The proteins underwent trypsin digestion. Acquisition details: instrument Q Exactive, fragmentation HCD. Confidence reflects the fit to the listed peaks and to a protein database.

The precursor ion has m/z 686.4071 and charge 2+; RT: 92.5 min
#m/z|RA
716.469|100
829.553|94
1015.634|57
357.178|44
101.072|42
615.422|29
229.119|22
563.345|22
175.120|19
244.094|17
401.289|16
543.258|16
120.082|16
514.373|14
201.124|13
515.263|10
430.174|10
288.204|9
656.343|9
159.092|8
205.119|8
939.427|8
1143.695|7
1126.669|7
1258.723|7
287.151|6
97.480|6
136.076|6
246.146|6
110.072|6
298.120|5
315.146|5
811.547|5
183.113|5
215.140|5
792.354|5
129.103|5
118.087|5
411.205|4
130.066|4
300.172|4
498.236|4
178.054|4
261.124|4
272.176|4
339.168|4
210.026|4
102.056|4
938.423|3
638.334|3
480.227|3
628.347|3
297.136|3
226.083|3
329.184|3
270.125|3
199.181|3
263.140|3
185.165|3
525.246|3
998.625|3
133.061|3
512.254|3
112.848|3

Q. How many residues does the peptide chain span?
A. 11 residues long.

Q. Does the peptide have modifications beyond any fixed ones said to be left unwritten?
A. Nope.

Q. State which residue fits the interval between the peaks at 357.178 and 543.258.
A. The residue mass of tryptophan (W) is 186.079, which matches the gap of 186.080.

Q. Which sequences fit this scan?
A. IDQWLTTILLR
Confidence: confident
Also possible: -

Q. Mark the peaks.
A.
- 716.469: y6
- 829.553: y7
- 1015.634: y8
- 357.178: b3
- 101.072: imm(Q)
- 615.422: y5
- 229.119: b2
- 563.345: y9-H2O^2+
- 175.120: y1
- 244.094: internal DQ
- 401.289: y3
- 543.258: b4
- 514.373: y4
- 201.124: a2
- 515.263: a4
- 430.174: internal DQW
- 288.204: y2
- 656.343: b5
- 159.092: imm(W)
- 1143.695: y9
- 1126.669: y9-NH3
- 1258.723: y10
- 287.151: internal QW-CO
- 315.146: internal QW
- 811.547: y7-H2O
- 215.140: internal LT
- 300.172: internal WL
- 272.176: internal WL-CO
- 339.168: b3-H2O
- 638.334: b5-H2O
- 628.347: a5
- 329.184: a3
- 525.246: b4-H2O

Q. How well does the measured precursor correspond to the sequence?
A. Calculated m/z: 686.4034; error: +5.4 ppm.

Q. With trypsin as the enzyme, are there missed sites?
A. No missed sites.

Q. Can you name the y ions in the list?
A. y1, y2, y3, y4, y5, y6, y7, y8, y9 and y10.